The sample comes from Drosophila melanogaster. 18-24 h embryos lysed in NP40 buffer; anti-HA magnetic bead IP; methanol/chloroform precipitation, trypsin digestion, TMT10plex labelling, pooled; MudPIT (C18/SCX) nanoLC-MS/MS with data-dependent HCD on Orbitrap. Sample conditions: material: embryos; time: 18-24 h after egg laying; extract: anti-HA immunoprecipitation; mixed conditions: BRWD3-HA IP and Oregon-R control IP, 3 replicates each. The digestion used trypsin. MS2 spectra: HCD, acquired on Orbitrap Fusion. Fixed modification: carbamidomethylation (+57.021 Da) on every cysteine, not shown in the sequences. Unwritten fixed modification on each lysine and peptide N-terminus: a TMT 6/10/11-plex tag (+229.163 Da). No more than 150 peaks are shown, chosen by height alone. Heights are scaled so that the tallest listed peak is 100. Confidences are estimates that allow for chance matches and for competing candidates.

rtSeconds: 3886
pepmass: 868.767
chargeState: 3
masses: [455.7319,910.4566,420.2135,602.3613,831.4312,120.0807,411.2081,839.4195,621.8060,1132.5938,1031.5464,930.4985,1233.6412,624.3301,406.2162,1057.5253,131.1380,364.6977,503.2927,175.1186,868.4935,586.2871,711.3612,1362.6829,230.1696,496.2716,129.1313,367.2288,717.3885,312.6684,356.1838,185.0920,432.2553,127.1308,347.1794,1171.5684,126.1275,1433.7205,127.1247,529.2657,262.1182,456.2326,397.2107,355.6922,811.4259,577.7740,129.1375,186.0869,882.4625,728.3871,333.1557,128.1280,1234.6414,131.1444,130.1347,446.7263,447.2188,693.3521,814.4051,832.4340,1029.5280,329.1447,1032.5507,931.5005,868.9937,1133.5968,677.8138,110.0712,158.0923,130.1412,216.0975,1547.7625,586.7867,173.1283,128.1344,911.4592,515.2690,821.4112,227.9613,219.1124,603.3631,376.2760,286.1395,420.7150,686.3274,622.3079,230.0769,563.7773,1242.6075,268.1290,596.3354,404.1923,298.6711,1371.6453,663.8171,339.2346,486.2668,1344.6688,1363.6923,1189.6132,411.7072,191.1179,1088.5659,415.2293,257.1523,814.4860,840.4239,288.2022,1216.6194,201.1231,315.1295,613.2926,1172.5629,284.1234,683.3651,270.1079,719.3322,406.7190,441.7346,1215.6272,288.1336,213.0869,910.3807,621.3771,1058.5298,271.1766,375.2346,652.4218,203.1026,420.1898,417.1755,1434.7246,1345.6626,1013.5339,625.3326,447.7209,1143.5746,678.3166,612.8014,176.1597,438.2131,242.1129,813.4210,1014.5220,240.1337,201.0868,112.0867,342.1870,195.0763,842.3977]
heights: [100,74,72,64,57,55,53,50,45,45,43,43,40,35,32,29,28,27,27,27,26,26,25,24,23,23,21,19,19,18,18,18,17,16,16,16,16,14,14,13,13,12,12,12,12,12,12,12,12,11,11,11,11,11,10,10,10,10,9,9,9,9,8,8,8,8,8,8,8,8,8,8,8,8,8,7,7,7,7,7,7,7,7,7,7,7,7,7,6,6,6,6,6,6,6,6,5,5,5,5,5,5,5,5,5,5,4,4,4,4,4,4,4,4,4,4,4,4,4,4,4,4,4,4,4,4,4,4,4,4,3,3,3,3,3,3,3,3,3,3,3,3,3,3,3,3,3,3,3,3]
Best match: HEQSQAFNAETTTVNDVAGSLR (0.99)
Modifications: only the fixed ones; Calculated monoisotopic mass: 2603.2779 Da; Explained intensity: 87%; Measured neutral mass: 2603.279 Da
Annotation: y1 = 175.1186; y2 = 288.2022; y3 = 375.2346; y4 = 432.2553; y5 = 503.2927; y6 = 602.3613; y7 = 717.3885; y8 = 831.4312; y9 = 930.4985; y10 = 1031.5464; y11 = 1132.5938; y12 = 1233.6412; y13 = 1362.6829; y14 = 1433.7205; y15 = 1547.7625; b1 = 367.2288; b2 = 496.2716; b3 = 624.3301; b3^2 = 312.6684; b4 = 711.3612; b4^2 = 356.1838; b5 = 839.4195; b5^2 = 420.2135; b6 = 910.4566; b6^2 = 455.7319; b7 = 1057.5253; b7^2 = 529.2657; b8 = 1171.5684; b8^2 = 586.2871; b9 = 1242.6075; b9^2 = 621.8060; b10 = 1371.6453; b10^2 = 686.3274; y1-NH3 = 158.0923; y2-NH3 = 271.1766; y4-NH3 = 415.2293; y5-NH3 = 486.2668; y8-H2O = 813.4210; y8-NH3 = 814.4051; y10-H2O = 1013.5339; y10-NH3 = 1014.5220; y12-H2O = 1215.6272; y12-NH3 = 1216.6194; y13-H2O = 1344.6688; b4-H2O = 693.3521; b4-H2O^2 = 347.1794; b5-H2O = 821.4112; b5-H2O^2 = 411.2081; b6-H2O^2 = 446.7263; b6-NH3^2 = 447.2188; b8-NH3^2 = 577.7740; b9-H2O^2 = 612.8014; b9-NH3^2 = 613.2926; b10-NH3^2 = 677.8138; a1 = 339.2346; a3 = 596.3354; a4 = 683.3651; a5 = 811.4259; a6 = 882.4625; a7 = 1029.5280; a8 = 1143.5746; int. TV-CO = 173.1283; int. TT-H2O = 185.0920; int. NA = 186.0869; int. AF-CO = 191.1179; int. AE = 201.0868; int. TV = 201.1231; int. TT = 203.1026; int. QS = 216.0975; int. AF = 219.1124; int. ND = 230.0769; int. FN = 262.1182; int. DVA = 286.1395; int. NAE = 315.1295; int. VND = 329.1447; int. AFN = 333.1557; int. AFNA = 404.1923; immonium H = 110.0712; immonium R-NH3 = 112.0867; immonium F = 120.0807; whole tag = 230.1696; reporter ion = 126.1275; reporter ion = 127.1247; reporter ion = 127.1308; reporter ion = 128.1280; reporter ion = 128.1344; reporter ion = 129.1313; reporter ion = 129.1375; reporter ion = 130.1347; reporter ion = 130.1412; reporter ion = 131.1380; reporter ion = 131.1444; b5-H2O^2 M+1 = 411.7072; b5^2 M+1 = 420.7150; b6-NH3^2 M+1 = 447.7209; b6^2 M+1 = 456.2326; b8^2 M+1 = 586.7867; y6 M+1 = 603.3631; b9^2 M+1 = 622.3079; b3 M+1 = 625.3326; b10-NH3^2 M+1 = 678.3166; y8 M+1 = 832.4340; b5 M+1 = 840.4239; b6 M+1 = 911.4592; y9 M+1 = 931.5005; y10 M+1 = 1032.5507; b7 M+1 = 1058.5298; y11 M+1 = 1133.5968; b8 M+1 = 1172.5629; y12 M+1 = 1234.6414; y13-H2O M+1 = 1345.6626; y13 M+1 = 1363.6923; y14 M+1 = 1434.7246